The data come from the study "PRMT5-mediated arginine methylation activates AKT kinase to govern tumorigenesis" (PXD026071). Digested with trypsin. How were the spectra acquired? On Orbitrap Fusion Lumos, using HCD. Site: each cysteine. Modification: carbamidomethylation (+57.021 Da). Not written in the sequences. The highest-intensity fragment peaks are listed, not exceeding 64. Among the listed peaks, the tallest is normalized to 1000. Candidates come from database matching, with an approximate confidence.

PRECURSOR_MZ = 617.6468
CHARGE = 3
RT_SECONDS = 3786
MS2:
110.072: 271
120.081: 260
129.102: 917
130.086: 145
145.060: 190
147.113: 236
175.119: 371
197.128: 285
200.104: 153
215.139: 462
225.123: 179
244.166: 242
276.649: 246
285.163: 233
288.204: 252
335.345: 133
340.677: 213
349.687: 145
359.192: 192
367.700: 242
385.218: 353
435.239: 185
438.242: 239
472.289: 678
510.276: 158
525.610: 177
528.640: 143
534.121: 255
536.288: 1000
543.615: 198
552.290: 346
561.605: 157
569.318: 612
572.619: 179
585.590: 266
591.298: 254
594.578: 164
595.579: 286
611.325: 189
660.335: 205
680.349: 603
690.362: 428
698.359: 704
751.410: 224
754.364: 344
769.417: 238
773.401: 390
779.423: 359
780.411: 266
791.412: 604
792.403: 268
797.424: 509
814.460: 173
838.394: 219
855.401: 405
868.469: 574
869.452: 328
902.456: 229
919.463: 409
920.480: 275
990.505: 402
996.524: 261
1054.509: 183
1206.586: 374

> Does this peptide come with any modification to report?
Yes. What should be reported: dioxidation on W11 and oxidation on M13.

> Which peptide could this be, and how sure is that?
  ELGRNQVAQTW(+31.99)TM(+15.99)LR (prob. 0.90)

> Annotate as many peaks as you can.
y4 = 536.288; b6 = 698.359; y4-CH4SO = 472.289; b6-H2O = 680.349; b8 = 868.469; b7 = 797.424; a2 = 215.139; y5-CH4SO = 690.362; y7-CH4SO = 919.463; y6 = 855.401; y8-CH4SO = 990.505; y1 = 175.119; b7-H2O = 779.423; b5-H2O = 552.290; y5 = 754.364; b7-NH3 = 780.411; b9 = 996.524; y2 = 288.204; b5-H2O++ = 276.649; b4-H2O = 438.242; b6-H2O++ = 340.677; y3 = 435.239; y8 = 1054.509; b2-H2O = 225.123; b6++ = 349.687

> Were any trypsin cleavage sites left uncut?
Yes, 1: after R4.

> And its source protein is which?
GATOR2 complex protein WDR24 (WDR24, Q96S15), residues 439 to 453.

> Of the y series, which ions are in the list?
y1, y2, y3, y4, y5, y6 and y8.